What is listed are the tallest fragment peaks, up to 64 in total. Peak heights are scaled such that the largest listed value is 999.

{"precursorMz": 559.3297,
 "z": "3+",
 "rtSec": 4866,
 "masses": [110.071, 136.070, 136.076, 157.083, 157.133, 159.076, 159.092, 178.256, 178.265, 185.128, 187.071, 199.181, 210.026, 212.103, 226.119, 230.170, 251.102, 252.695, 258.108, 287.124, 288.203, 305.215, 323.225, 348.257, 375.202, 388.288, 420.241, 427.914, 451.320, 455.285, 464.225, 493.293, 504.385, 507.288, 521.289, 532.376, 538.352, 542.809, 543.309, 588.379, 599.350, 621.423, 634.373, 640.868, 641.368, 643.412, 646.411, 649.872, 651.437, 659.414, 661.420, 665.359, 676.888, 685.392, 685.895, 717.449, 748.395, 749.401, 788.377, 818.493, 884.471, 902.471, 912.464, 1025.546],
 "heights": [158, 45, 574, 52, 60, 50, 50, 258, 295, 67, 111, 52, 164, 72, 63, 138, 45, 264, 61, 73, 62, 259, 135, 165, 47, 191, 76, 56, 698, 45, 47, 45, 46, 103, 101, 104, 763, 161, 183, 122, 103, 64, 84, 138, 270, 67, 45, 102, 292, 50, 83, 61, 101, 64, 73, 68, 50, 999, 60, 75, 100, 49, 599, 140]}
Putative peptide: (tmtpro)-DTIDYLLSK(tmtpro)
ID confidence: near certain
Runners-up: nothing close
Formula: C64[13C]14H128N12[15N]4O23; Monoisotopic mass: 1674.9689 Da; Explained intensity: 48%; Cleavages seen: 8 of 8; Protein: Diacylglycerol O-acyltransferase 2 (Dgat2, Q9DCV3); Residues: 219-227; Organism: Mus musculus; Measured neutral mass: 1674.967 Da; Residues whose order the peaks leave open: none
Interpreted peaks:
b4: 749.401
y2: 538.352
y1: 451.320
b5: 912.464
imm Y: 136.076
y3: 651.437
cleaved tag: 305.215
b6: 1025.546
b2: 521.289
a5: 884.471
b3: 634.373
b1: 420.241
a2: 493.293

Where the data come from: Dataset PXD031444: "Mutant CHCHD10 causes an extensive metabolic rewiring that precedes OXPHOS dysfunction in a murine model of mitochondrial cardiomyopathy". The sample was obtained from Mus musculus. Conditions of this sample: material: heart. The proteins underwent trypsin digestion. Mass spectrometer: Orbitrap Fusion Lumos. Fragmentation method: HCD.